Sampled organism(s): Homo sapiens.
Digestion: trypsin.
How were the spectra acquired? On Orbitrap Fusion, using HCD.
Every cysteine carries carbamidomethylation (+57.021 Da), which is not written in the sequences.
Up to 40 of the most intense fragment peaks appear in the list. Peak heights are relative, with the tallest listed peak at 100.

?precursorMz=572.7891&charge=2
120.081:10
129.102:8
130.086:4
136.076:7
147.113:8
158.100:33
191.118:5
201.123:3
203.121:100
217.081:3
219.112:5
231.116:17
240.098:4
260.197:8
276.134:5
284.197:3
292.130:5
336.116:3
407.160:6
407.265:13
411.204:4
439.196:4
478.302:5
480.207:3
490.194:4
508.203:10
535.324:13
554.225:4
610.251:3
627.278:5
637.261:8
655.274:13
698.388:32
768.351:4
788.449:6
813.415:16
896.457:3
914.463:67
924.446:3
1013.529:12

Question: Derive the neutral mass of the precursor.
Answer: 1143.564 Da [(m/z − 1.00728) × 2].

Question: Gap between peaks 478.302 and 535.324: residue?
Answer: Difference 57.022, in line with glycine (G) (residue mass 57.021).

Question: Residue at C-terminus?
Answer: K (lysine).

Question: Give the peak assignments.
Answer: 203.121 a2+, 914.463 y8+, 698.388 y6+, 231.116 b2+, 813.415 y7+, 535.324 y5+, 407.265 y3+, 1013.529 y9+, 120.081 immonium F, 147.113 y1+, 260.197 y2+, 129.102 y1-H2O+, 136.076 immonium Y, 191.118 internal AF-CO, 219.112 internal AF, 276.134 internal GAF, 478.302 y4+, 292.130 internal YGA, 439.196 internal YGAF, 130.086 y1-NH3+, 610.251 b5+, 336.116 internal DYG, 217.081 internal TD, 201.123 internal VT, 896.457 y8-H2O+

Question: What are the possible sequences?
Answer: MVTDYGAFIK (prob. 0.99)